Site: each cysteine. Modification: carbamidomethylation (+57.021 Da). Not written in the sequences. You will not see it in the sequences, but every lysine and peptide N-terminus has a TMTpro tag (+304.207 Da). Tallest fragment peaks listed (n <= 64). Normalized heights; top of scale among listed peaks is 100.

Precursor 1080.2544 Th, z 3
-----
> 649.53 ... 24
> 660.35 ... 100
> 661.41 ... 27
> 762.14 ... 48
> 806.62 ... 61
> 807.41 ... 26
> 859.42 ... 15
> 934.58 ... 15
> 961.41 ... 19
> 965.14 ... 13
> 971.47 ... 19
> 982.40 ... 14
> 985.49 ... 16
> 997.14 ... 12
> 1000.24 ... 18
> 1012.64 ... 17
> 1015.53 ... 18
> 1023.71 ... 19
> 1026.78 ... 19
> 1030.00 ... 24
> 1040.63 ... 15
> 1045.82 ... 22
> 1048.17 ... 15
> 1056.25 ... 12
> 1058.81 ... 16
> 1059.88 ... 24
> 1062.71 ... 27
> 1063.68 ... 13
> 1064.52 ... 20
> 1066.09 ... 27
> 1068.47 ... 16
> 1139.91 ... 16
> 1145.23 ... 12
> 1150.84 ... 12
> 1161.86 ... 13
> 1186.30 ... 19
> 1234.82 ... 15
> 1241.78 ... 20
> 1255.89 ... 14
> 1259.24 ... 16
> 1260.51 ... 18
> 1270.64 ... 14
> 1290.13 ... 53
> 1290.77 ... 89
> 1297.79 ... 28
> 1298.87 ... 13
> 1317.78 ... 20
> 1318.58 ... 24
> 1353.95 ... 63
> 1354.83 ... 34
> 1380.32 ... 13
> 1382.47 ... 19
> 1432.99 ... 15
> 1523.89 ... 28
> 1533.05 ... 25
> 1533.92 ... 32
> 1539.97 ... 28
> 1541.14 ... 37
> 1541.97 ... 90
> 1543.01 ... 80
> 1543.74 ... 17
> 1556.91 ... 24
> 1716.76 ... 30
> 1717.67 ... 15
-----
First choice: AVQTRPVLQPQPGSLNSSIWDGSEVLR
Match probability: 90%
Also possible: none
Modified residues: only the fixed ones
Monoisotopic mass: 3237.7431 Da
Share of listed intensity explained: 29%
Bond coverage: 5 of 26
Source protein: Protein PAT1 homolog 1 (PATL1, Q86TB9)
Residues the ladder does not order: A1-Q9, P10-Q11, P12-I19, W20-D21, G22-L26
Ion assignments:
- b9^2, 649.53
- y6, 660.35
- y6 isotope, 661.41
- b11^2, 762.14
- y16^2, 859.42
- y8, 961.41
- y18^2, 971.47
- b19^2, 1139.91
- b21^2, 1290.13
- b9, 1297.79
- b9 isotope, 1298.87
- y24^2 or b22^2, 1318.58
- b26-H2O^2, 1523.89
- b26^2, 1533.05
- y16, 1716.76
- y16 isotope, 1717.67

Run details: Derived from Homo sapiens. The sample: strain: HEK293A; material: cells; extract: streptavidin pulldown of biotinylated proteins; multiplexed conditions: Galphaq(Q209L)-TurboID, Galphaq(wild type)-TurboID, TurboID-CaaX control. Proteolysis was carried out with trypsin. MS2 spectra: CID, acquired on Orbitrap Fusion. Fragment tolerance: 0.5 m/z.